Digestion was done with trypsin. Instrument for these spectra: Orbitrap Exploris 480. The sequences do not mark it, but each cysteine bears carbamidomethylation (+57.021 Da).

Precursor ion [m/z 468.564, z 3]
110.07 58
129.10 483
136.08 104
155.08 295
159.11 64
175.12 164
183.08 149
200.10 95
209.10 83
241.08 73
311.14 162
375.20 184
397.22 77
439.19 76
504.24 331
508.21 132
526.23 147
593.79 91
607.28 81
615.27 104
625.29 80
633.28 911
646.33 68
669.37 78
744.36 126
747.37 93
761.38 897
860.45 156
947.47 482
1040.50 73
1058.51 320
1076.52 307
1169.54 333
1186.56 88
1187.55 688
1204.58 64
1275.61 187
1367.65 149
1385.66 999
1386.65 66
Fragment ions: {"y1": 175.12, "y3": 375.20, "y4": 504.24, "y5": 633.28, "y6": 761.38, "y7": 860.45, "y8": 947.47, "y9": 1076.52, "y10": 1204.58, "y11": 1275.61, "b2": 200.10, "y5-H2O": 615.27, "y6-NH3": 744.36, "y9-H2O": 1058.51, "y10-H2O": 1186.56, "y10-NH3": 1187.55, "y10-H2O²⁺": 593.79, "b2-NH3": 183.08, "b3-NH3": 311.14, "b4-H2O": 439.19, "b5-H2O": 526.23, "b6-H2O": 625.29}
Best hit: QAQESVKEEAER, high, 99%
Chemical formula: C56H94N18O24
Calculated monoisotopic mass: 1402.6688 Da
Bonds covered: 10 of 11
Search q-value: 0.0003
Residues the ladder does not order: A10-E11